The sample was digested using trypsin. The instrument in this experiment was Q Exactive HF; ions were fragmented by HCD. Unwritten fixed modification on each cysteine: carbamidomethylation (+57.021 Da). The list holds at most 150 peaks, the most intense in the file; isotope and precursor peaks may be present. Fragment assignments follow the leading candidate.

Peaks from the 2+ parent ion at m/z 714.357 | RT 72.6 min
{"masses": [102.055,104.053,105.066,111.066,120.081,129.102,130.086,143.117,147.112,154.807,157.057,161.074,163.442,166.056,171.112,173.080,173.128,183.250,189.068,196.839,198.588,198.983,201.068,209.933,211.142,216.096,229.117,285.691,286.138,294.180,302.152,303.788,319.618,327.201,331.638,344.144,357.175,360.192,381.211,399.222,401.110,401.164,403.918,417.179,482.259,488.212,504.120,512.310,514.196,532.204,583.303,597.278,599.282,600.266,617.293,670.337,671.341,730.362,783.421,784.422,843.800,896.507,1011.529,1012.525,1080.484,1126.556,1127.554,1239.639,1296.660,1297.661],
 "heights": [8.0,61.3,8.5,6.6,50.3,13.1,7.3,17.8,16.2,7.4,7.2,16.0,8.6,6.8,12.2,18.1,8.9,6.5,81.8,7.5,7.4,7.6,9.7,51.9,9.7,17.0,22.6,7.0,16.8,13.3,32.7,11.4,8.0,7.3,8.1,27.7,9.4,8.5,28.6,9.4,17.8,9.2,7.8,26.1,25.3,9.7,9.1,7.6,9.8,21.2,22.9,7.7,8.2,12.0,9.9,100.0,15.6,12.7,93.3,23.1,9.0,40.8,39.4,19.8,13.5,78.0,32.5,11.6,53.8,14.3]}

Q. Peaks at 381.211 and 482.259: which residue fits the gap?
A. For a gap of 101.048, the match is threonine (T), with residue mass 101.048.

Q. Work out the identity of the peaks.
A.
y1	147.11
y2	294.18
y3	381.21
y4	482.26
y5	583.30
y6	670.34
y7	783.42
y8	896.51
y9	1011.53
y10	1126.56
y11	1239.64
y12	1296.66
b2	189.07
b3	302.15
b4	417.18
b5	532.20
y1-H2O	129.10
y1-NH3	130.09
b5-H2O	514.20
a2	161.07
internal-GL-CO	143.12
internal-GL	171.11
internal-LD	229.12
internal-GLD	286.14
internal-LDD	344.14
internal-GLDD	401.16
imm(M)	104.05
imm(F)	120.08
y6 M+1	671.34
y7 M+1	784.42
y9 M+1	1012.53
y10 M+1	1127.55
y12 M+1	1297.66

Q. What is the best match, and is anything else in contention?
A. MGLDDLLSTTSFK
ID confidence: 0.99
Close rivals: none

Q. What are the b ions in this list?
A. b2, b3, b4 and b5.

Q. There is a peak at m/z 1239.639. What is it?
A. m/z 1239.639, ion y11, the last 11 residues (LDDLLSTTSFK), charge 1+.

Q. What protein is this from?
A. Uncharacterized protein LOC116301762 (LOC116301762, A0A6P8IJX0, Actinia tenebrosa), residues 194 to 206.

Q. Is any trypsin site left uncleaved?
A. There are none.